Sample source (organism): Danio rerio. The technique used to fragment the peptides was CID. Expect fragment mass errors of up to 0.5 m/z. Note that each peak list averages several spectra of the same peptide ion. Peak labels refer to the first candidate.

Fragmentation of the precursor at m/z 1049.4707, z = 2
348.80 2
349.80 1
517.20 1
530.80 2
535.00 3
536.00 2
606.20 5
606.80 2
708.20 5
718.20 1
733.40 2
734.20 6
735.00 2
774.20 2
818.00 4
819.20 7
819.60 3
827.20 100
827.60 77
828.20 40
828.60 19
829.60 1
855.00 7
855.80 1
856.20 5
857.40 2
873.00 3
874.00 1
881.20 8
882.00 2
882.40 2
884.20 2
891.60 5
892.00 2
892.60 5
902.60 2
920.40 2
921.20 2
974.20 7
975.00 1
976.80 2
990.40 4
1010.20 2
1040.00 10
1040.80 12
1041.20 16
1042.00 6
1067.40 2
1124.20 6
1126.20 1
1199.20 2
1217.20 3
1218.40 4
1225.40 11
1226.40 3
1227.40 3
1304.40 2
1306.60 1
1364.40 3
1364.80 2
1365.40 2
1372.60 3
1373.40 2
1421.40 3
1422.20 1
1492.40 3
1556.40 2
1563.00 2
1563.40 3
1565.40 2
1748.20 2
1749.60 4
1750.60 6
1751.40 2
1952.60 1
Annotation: {"y4": 535.00, "y5": 606.20, "b7-H2O": 708.20, "y6": 734.20, "y14 2+": 827.20, "y7": 881.20, "b9": 974.20, "parent-H2O 2+": 1040.00, "parent-NH3 2+": 1041.20, "y8": 1067.40, "y9": 1124.20, "b11": 1217.20, "y10": 1225.40, "y10 M+1": 1226.40, "b12": 1364.40, "y11": 1372.60, "y11 M+1": 1373.40, "b13": 1492.40, "b14": 1563.40, "b15": 1749.60}
Call: Q(pyro)GFEPPSFTGWFQAWDSK
ID confidence: firm, 99%
Explained intensity: 42%
Residues the ladder does not order: Q1-E4, P5-S7, D16-K18